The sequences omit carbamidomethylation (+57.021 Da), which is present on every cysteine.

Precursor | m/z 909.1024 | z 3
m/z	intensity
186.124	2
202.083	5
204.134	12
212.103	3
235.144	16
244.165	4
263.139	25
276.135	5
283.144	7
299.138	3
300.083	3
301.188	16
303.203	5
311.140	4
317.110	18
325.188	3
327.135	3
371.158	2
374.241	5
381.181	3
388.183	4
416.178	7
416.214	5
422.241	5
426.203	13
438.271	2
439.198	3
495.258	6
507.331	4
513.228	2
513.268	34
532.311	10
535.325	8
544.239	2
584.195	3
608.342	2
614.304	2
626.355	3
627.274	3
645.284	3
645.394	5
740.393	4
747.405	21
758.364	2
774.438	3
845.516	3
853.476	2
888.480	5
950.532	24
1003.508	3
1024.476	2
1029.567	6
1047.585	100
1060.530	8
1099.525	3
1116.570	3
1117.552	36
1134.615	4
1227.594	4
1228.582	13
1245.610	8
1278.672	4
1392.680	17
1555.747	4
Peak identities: y2 at 244.165; y3 at 301.188; y4 at 416.214; y5 at 513.268; y6 at 626.355; y7 at 740.393; y8 at 853.476; y9 at 950.532; y10 at 1047.585; y11 at 1134.615; y13 at 1278.672; b2 at 202.083; b3 at 317.110; b4 at 416.178; b5 at 544.239; b6 at 645.284; b7 at 758.364; b3-NH3 at 300.083; b6-H2O at 627.274; a4 at 388.183; int PLN at 325.188; int PPLN at 422.241; int PLNL at 438.271; int PPLNL at 535.325
Call: SNDVQTIGNTSNTDSGSPPLNLPN(+0.98)GPK
Confidence: secure, 99%
Alternative assignments: nothing close
PTMs: deamidation on N24
Calculated mass: 2724.2838 Da
Precursor mass error: +0.6 ppm
Explained intensity: 48%
Cleavages seen: 17 of 26
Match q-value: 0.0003
Protein match: Nuclear polyadenylated RNA-binding protein 4 (HRP1, Q99383)
Position in protein: 446-472

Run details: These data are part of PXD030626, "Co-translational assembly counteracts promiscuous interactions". Organism: Saccharomyces cerevisiae. Experimental condition: material: affinity pull-down eluate. Proteolysis: trypsin. Note that the instrument was Orbitrap Fusion Lumos. Fragments with a clear isotope pattern were recalculated as singly charged ions.